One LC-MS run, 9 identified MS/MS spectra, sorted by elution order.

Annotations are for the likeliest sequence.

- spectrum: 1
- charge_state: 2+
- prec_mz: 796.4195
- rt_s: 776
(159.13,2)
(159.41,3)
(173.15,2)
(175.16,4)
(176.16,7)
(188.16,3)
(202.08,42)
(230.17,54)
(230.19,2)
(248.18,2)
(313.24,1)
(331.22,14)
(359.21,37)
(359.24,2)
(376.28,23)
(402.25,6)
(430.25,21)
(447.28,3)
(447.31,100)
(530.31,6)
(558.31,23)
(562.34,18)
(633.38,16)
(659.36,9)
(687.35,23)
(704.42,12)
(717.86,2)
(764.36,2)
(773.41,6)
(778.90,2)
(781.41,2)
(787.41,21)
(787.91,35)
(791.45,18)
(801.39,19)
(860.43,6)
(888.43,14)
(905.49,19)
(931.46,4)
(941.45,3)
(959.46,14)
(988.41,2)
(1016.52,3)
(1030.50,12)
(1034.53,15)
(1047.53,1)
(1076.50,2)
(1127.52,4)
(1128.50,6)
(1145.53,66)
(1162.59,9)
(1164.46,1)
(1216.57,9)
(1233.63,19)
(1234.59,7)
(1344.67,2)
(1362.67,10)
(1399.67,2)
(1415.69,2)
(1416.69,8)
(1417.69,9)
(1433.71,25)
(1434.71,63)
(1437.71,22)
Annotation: y1 +K[TMT6plex] at 376.28, y2 +A at 447.31, y3 +D at 562.34, y4 +A at 633.38, y5 +A at 704.42, y6 +S at 791.45, y7 +N at 905.49, y8 +E at 1034.53, y9 +Q at 1162.59, y10 +A at 1233.63, b1 +[TMT6plex]-E at 359.21, b2 +A at 430.25, b3 +Q at 558.31, b4 +E at 687.35, b5 +N at 801.39, b6 +S at 888.43, b7 +A at 959.46, b8 +A at 1030.50, b9 +D at 1145.53, b10 +A at 1216.57, y8-H2O at 1016.52, b7-H2O at 941.45, b9-H2O at 1127.52, b9-NH3 at 1128.50, a1 at 331.22, a2 at 402.25, a3 at 530.31, a4 at 659.36, a6 at 860.43, a7 at 931.46, precursor-H2O++ at 787.41, precursor-NH3++ at 787.91, whole tag at 230.17
Peptide call: [TMT6plex]-EAQENSAADAK[TMT6plex] - firm

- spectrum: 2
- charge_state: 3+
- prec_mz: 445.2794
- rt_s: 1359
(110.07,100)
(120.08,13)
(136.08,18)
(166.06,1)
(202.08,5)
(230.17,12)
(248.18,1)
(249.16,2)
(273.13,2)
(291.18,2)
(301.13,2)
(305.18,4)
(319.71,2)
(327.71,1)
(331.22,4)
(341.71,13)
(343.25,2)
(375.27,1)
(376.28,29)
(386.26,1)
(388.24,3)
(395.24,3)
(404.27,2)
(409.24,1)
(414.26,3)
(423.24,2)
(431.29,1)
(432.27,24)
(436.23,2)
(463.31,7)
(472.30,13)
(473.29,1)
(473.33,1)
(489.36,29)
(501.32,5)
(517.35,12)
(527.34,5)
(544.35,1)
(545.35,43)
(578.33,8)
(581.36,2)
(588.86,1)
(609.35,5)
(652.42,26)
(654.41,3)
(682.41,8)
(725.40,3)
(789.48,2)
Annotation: y1 +K[TMT6plex] at 376.28, y2 +I at 489.36, y3 +Y at 652.42, y4 +H at 789.48, y4++ at 395.24, b1 +[TMT6plex]-T at 331.22, b2 +T at 432.27, b3 +I at 545.35, b4 +H at 682.41, b4++ at 341.71, b5++ +Y at 423.24, b2-H2O at 414.26, b3-H2O at 527.34, a2 at 404.27, a3 at 517.35, a4 at 654.41, HY-CO internal at 273.13, HY internal at 301.13, imm H at 110.07, imm Y at 136.08, whole tag at 230.17
Peptide call: [TMT6plex]-TTIHYIK[TMT6plex] - firm

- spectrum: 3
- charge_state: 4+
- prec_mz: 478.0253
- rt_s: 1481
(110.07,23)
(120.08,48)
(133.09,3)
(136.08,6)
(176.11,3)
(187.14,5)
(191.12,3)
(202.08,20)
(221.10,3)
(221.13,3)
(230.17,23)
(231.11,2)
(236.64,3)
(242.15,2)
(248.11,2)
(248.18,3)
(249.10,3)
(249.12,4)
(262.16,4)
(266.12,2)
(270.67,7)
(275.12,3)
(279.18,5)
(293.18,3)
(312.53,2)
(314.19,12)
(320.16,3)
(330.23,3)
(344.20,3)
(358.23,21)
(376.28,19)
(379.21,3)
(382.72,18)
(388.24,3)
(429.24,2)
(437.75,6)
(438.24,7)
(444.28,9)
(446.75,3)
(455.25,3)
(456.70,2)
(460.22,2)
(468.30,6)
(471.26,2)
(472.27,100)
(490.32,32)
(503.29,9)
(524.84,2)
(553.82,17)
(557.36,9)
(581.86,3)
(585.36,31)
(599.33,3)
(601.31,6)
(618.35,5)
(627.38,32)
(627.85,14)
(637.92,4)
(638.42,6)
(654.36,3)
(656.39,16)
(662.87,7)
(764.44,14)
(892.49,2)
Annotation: y1 +K[TMT6plex] at 376.28, y2 +N at 490.32, y3 +H at 627.38, y3++ at 314.19, y4 +H at 764.44, y4++ at 382.72, y5 +Q at 892.49, y5++ at 446.75, y6++ +L at 503.29, y7++ +T at 553.82, y9++ +AF at 662.87, b1 +[TMT6plex]-Q at 358.23, b2 +N at 472.27, b3 +L at 585.36, b4 +A at 656.39, y5-NH3++ at 438.24, y8-H2O++ at 618.35, y9-NH3++ at 654.36, b2-NH3 at 455.25, a1 at 330.23, a2 at 444.28, a3 at 557.36, FT-CO internal at 221.13, FT-H2O internal at 231.11, LQ internal at 242.15, FT internal at 249.12, QH internal at 266.12, HH internal at 275.12, AFT internal at 320.16, LQH internal at 379.21, imm H at 110.07, imm F at 120.08, whole tag at 230.17
Peptide call: [TMT6plex]-QNLAFTLQHHNK[TMT6plex] - firm

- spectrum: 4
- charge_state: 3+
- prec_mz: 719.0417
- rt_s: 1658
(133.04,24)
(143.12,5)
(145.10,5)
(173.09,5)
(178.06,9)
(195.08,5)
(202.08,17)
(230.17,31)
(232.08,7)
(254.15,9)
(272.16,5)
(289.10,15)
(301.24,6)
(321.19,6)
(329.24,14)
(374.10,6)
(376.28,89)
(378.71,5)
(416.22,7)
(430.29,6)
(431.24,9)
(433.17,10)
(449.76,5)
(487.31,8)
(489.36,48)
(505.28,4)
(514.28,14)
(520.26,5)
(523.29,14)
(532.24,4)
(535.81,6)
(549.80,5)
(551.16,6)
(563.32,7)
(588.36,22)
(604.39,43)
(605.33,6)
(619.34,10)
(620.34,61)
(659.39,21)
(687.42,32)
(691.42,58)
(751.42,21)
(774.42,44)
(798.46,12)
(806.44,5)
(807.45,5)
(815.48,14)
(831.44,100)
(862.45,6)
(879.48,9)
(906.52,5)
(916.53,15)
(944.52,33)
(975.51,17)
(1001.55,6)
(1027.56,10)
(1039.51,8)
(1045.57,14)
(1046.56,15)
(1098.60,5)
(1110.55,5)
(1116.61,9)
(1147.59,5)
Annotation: y1 +K[TMT6plex] at 376.28, y2 +I at 489.36, y3 +D at 604.39, y4 +M[Oxidation] at 751.42, y5 +Q at 879.48, y6 +C[Carbamidomethyl] at 1039.51, y6++ at 520.26, y7 +A at 1110.55, b1 +[TMT6plex]-V at 329.24, b2 +T at 430.29, b3 +G at 487.31, b4 +T at 588.36, b5 +A at 659.39, b6 +D at 774.42, b7 +G at 831.44, b8 +I at 944.52, b9 +T at 1045.57, b10 +A at 1116.61, y4-CH4SO at 687.42, y5-CH4SO at 815.48, y5-NH3 at 862.45, y5-H2O++ at 431.24, y6-CH4SO at 975.51, y8-CH4SO at 1147.59, b9-H2O at 1027.56, b10-H2O at 1098.60, a1 at 301.24, a8 at 916.53, TA-CO internal at 145.10, TA internal at 173.09, AC[Carbamidomethyl] internal at 232.08, GIT-H2O internal at 254.15, GIT internal at 272.16, C[Carbamidomethyl]Q internal at 289.10, C[Carbamidomethyl]QM[Oxidation]D internal at 551.16, imm C(cam) at 133.04, whole tag at 230.17
Peptide call: [TMT6plex]-VTGTADGITAC[Carbamidomethyl]QM[Oxidation]DIK[TMT6plex] - firm

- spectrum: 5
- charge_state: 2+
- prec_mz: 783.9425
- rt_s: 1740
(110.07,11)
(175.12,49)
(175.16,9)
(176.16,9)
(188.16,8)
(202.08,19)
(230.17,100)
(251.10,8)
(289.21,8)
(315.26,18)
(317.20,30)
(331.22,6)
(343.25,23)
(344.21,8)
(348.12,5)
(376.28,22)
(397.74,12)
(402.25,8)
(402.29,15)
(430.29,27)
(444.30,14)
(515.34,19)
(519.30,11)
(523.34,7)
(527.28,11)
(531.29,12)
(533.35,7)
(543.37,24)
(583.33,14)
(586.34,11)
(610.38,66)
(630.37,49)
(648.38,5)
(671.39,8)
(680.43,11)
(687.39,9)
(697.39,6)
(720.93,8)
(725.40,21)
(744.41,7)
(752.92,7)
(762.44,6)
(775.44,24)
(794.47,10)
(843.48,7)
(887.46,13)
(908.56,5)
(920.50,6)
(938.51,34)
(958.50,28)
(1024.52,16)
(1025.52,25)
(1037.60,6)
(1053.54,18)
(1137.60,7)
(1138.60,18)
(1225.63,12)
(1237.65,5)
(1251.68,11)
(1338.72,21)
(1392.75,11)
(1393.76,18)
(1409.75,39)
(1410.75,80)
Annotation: y1 +R at 175.12, y4 +QID at 531.29, y7 +NIE at 887.46, y8 +H at 1024.52, y9 +I at 1137.60, b1 +[TMT6plex]-S at 317.20, b2 +I at 430.29, b3 +I at 543.37, b4 +H at 680.43, b5 +N at 794.47, b5++ at 397.74, b9-H2O++ at 630.37, a1 at 289.21, a2 at 402.29, precursor-NH3++ at 775.44, imm H at 110.07, whole tag at 230.17
Peptide call: [TMT6plex]-SIIHNIEQIDR - firm

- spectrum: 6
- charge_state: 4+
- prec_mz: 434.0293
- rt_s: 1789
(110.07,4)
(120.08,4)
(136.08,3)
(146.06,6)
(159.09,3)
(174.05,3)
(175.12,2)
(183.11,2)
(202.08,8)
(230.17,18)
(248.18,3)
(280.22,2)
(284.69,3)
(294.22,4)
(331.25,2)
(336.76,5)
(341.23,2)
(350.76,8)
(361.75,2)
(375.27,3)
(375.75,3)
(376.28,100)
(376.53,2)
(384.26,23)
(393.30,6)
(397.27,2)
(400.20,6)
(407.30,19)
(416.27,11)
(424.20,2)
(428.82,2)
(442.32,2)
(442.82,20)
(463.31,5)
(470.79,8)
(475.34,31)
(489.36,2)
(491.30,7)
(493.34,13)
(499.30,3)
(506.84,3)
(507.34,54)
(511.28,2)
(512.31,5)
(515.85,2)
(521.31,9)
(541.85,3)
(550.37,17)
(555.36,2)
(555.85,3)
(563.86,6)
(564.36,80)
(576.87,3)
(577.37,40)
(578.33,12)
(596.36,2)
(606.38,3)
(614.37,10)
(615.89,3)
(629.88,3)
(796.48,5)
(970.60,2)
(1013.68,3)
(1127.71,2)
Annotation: y1 +K[TMT6plex] at 376.28, y2 +V at 475.34, y3 +M at 606.38, b1++ +[TMT6plex]-K[TMT6plex] at 294.22, b2++ +I at 350.76, b3++ +I at 407.30, b4++ +A at 442.82, b5 +E at 1013.68, b5++ at 507.34, b6 +N at 1127.71, b6++ at 564.36, b7++ +M at 629.88, b6-H2O++ at 555.36, b6-NH3++ at 555.85, whole tag at 230.17
Peptide call: [TMT6plex]-K[TMT6plex]IIAENMVK[TMT6plex] - firm

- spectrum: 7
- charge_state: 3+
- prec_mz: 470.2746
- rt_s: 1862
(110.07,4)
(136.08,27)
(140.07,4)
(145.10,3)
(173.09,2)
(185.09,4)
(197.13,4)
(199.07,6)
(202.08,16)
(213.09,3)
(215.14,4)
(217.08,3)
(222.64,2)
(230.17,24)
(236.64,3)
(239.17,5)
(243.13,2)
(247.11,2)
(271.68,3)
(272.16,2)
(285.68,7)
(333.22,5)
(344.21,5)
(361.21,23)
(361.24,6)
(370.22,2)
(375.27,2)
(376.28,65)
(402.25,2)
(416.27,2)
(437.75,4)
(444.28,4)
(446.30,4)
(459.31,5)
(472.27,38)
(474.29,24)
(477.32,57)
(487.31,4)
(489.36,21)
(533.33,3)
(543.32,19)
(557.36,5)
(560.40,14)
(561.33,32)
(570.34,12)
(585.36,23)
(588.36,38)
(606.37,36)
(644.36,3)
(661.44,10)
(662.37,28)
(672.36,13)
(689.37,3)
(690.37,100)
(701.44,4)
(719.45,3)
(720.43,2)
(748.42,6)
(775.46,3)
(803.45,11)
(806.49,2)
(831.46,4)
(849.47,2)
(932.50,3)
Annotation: y1 +K[TMT6plex] at 376.28, y2 +T at 477.32, y2++ at 239.17, y3 +E at 606.37, y4 +I at 719.45, b1 +[TMT6plex]-M at 361.21, b2 +I at 474.29, b3 +S at 561.33, b4 +E at 690.37, b5 +I at 803.45, b6 +E at 932.50, y2-H2O at 459.31, y3-H2O at 588.36, y4-H2O at 701.44, b3-H2O at 543.32, b4-H2O at 672.36, a1 at 333.22, a2 at 446.30, a3 at 533.33, a4 at 662.37, a5 at 775.46, SE-H2O internal at 199.07, EI-CO internal at 215.14, SE internal at 217.08, EI internal at 243.13, whole tag at 230.17
Peptide call: [TMT6plex]-MISEIETK[TMT6plex] - firm
Another precursor seems to contribute: [TMT6plex]-NQLYTALK[TMT6plex], charge 3, m/z 470.29; its peaks: b2 at 472.27, y2 at 489.36, y3 at 560.40, b3 at 585.36, y4 at 661.44, b4 at 748.42, b5 at 849.47

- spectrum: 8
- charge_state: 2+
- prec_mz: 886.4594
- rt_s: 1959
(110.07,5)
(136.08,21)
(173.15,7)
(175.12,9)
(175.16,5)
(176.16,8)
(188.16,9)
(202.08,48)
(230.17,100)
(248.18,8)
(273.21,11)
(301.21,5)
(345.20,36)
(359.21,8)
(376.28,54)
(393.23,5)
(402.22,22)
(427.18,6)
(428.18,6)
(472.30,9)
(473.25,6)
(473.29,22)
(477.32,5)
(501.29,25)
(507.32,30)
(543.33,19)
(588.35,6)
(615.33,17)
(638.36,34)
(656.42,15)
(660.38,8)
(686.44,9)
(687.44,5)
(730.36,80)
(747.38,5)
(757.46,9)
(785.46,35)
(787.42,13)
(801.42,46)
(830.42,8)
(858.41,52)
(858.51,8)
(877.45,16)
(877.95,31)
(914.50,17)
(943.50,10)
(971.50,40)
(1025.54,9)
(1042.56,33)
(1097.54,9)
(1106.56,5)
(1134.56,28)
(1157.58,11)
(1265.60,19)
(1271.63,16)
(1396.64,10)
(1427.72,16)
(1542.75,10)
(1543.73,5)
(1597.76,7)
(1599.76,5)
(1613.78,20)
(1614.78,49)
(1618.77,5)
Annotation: y1 +K[TMT6plex] at 376.28, y2 +M at 507.32, y3 +M at 638.36, y4 +Y at 801.42, y5 +I at 914.50, y6 +Q at 1042.56, y7 +D at 1157.58, y8 +N at 1271.63, y10 +GV at 1427.72, b1 +[TMT6plex]-D at 345.20, b2 +G at 402.22, b3 +V at 501.29, b4 +N at 615.33, b5 +D at 730.36, b6 +Q at 858.41, b7 +I at 971.50, b8 +Y at 1134.56, b9 +M at 1265.60, b10 +M at 1396.64, y6-NH3 at 1025.54, a3 at 473.29, a6 at 830.42, a7 at 943.50, precursor-H2O++ at 877.45, precursor-NH3++ at 877.95, imm Y at 136.08, whole tag at 230.17
Peptide call: [TMT6plex]-DGVNDQIYMMK[TMT6plex] - firm

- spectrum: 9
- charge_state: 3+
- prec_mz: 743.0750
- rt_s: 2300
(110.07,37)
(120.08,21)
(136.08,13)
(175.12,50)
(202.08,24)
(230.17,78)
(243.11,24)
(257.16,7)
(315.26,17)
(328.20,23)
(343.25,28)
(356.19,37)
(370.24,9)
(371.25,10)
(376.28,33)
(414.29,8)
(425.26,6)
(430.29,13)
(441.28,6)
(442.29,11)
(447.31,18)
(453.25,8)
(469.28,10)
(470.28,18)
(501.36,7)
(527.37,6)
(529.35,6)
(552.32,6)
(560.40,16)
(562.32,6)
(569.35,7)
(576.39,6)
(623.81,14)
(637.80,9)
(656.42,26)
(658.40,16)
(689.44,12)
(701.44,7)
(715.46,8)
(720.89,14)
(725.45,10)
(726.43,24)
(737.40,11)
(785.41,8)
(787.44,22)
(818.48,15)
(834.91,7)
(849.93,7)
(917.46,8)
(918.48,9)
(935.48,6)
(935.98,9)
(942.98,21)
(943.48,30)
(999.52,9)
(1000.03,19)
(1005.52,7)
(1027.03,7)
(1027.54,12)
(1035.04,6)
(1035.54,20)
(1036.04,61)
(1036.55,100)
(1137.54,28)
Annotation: y1 +K[TMT6plex] at 376.28, y2 +A at 447.31, y3 +L at 560.40, y4 +E at 689.44, y5 +E at 818.48, y10++ at 720.89, y11++ +E at 785.41, y12++ +E at 849.93, y14++ +SV at 942.98, b1 +[TMT6plex]-L at 343.25, b2 +S at 430.29, b3 +V at 529.35, b4 +E at 658.40, b5 +E at 787.44, b6 +M at 918.48, b7 +S at 1005.52, y7-H2O++ at 552.32, a1 at 315.26, a3 at 501.36, precursor-NH3+++ at 737.40, imm F at 120.08, whole tag at 230.17, y14++ isotope at 943.48
Peptide call: [TMT6plex]-LSVEEMSTFREELAK[TMT6plex] - firm

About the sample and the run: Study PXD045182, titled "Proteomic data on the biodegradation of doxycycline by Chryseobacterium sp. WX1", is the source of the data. Origin (species): Chryseobacterium sp. P567. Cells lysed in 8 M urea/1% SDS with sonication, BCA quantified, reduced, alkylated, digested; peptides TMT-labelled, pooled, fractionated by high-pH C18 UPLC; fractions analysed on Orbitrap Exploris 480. Experimental condition: strain: WX1; material: cells; time: 24 h; medium: doxycycline degradation medium. Enzymatic digestion was performed using trypsin. These are HCD spectra acquired on Orbitrap Exploris 480.